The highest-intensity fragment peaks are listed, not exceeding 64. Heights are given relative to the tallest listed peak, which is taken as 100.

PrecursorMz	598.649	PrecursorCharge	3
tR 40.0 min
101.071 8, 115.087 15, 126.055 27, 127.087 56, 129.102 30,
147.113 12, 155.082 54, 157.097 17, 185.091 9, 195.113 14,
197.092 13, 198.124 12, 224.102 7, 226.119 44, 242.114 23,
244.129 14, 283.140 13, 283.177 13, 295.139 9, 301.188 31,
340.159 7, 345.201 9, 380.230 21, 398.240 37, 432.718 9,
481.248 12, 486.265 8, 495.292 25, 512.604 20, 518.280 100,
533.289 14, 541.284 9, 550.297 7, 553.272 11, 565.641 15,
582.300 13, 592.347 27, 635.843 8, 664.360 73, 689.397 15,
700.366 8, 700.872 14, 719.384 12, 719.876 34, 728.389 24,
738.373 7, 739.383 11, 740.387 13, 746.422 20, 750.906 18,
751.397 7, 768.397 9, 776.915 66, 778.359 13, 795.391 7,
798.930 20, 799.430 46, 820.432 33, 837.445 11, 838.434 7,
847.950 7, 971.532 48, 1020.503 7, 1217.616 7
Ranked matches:
1. GPSPQGGNKPQGPPPPPGK | 99%
Elemental formula: C79H124N24O24
Calculated mass: 1792.9220 Da
Explained intensity: 72%
Protein match: Basic salivary proline-rich protein 1 (PRB1, P04280)
Position in protein: 38-56
Protein's organism: Homo sapiens
Precursor neutral mass: 1792.925 Da
Explained peaks: 518.28 = y16+++ | 664.36 = y14++ | 776.92 = y16++ | 127.09 = a2 | 155.08 = b2 | 971.53 = y10 | 226.12 = PQ internal | 398.24 = y4 | 719.88 = y15-NH3++ | 820.43 = y17++ | 301.19 = y3 | 129.10 = y1-H2O | 592.35 = y6 | 495.29 = y5 | 728.39 = y15++ | 242.11 = b3 | 380.23 = y4-H2O | 746.42 = y8 | 157.10 = PS-CO internal | 689.40 = y7 | 195.11 = PP internal | 283.14 = PQG internal | 582.30 = PQGGNK internal | 283.18 = y3-H2O | 147.11 = y1 | 198.12 = PQ-CO internal | 553.27 = b12++ | 185.09 = PS internal | 768.40 = y16-NH3++ | 345.20 = y7++ | 486.27 = y10++ | 635.84 = y13++ | 101.07 = imm Q | 738.37 = b16-H2O++ | 340.16 = PQGG internal | 224.10 = b3-H2O

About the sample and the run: organism=Homo sapiens. Peptides were fragmented with HCD.